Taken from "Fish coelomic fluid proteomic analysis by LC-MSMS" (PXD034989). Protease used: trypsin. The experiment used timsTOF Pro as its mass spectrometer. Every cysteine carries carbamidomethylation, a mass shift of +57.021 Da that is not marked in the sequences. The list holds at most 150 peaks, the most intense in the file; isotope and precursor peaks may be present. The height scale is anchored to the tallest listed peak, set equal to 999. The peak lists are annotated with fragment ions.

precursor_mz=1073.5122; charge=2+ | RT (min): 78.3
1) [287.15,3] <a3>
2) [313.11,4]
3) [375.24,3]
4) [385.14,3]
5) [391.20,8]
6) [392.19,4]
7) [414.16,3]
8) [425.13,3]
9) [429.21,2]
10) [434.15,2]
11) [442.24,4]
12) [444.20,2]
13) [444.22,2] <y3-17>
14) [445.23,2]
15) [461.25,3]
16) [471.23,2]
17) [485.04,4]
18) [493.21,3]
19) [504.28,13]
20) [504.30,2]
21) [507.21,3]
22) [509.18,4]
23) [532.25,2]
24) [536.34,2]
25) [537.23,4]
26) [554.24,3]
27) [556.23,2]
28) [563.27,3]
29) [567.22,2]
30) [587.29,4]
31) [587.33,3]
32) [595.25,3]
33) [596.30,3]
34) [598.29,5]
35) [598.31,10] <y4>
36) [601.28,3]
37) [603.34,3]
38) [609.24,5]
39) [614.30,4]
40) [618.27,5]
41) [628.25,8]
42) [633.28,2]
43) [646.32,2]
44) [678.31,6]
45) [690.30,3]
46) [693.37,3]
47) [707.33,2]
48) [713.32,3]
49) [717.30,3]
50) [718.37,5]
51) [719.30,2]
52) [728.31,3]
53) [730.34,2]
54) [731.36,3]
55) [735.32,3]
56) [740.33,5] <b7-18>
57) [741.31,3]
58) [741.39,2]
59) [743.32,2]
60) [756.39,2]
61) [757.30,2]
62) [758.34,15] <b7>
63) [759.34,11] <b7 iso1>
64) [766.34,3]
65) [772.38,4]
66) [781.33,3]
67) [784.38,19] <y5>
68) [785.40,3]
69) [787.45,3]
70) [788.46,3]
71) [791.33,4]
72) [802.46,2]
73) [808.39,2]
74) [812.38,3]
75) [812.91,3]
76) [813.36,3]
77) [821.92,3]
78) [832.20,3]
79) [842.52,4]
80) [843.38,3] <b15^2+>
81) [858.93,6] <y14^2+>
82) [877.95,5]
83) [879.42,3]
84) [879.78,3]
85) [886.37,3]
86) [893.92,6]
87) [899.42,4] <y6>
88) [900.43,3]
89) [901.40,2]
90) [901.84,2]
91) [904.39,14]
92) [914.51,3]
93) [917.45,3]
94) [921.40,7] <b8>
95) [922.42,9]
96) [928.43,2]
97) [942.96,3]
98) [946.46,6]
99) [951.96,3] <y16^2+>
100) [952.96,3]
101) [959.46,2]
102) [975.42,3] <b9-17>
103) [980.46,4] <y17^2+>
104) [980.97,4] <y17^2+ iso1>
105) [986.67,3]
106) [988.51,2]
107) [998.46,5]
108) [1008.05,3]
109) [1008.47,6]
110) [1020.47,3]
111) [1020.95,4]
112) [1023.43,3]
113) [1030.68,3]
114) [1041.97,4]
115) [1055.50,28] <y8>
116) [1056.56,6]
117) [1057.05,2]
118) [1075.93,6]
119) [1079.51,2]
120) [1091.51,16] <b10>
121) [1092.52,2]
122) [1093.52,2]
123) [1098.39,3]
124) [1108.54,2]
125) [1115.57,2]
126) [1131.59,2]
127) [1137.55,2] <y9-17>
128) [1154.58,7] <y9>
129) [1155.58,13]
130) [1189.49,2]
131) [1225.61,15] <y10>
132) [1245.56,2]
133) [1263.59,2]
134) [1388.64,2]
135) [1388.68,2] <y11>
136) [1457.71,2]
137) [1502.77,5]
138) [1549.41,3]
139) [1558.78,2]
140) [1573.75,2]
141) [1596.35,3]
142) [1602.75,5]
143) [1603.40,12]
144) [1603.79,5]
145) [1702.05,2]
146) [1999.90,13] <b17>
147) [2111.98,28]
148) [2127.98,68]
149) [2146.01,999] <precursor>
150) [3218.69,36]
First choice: WGADNTLYAVGVDWHQWK (fairly confident)
Chemical formula: C101H136N26O27
Share of listed intensity explained: 68%
Bond coverage: 12 of 17
Protein match: Microfibril associated protein 4 (LOC116058007, A0A8C9Y270)
Position in protein: 211-228
Neutral mass: 2145.010 Da
Residues whose order the peaks leave open: A3-D4, N5-L7, G11-V12, Q16-W17